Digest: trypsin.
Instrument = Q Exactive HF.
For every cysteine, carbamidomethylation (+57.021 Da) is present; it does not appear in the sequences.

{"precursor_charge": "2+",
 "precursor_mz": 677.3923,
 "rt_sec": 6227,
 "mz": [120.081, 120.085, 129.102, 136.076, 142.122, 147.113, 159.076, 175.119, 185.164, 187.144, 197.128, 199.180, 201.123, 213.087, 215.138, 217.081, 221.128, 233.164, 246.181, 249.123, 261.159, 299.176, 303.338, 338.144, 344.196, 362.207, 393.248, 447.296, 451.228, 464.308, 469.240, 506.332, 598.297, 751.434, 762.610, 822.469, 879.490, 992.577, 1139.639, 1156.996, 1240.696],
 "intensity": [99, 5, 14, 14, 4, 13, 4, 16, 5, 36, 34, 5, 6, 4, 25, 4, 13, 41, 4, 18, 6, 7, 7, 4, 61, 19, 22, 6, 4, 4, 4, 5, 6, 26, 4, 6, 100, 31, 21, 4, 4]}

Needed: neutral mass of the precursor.
In daltons, 1352.770, from (m/z − 1.00728) × 2.

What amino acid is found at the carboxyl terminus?
Lysine, i.e. K.

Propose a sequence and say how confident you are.
ITFIGAGSTIFVK
Assignment confidence: confident

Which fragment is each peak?
120.081 → Imm-F
129.102 → y_1-H2O
147.113 → y_1
187.144 → a_2
197.128 → b_2-H2O
215.138 → b_2
221.128 → int. TF-CO
233.164 → int. FI-CO
246.181 → y_2
249.123 → int. TF
261.159 → int. FI
344.196 → b_3-H2O
362.207 → b_3
393.248 → y_3
506.332 → y_4
751.434 → y_7
822.469 → y_8
879.490 → y_9
992.577 → y_10
1139.639 → y_11
1240.696 → y_12

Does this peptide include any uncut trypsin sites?
No, none.

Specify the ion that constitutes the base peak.
What appears at m/z 879.490 is y_9, namely the last 9 residues (GAGSTIFVK), charge 1+.

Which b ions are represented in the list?
b2 and b3.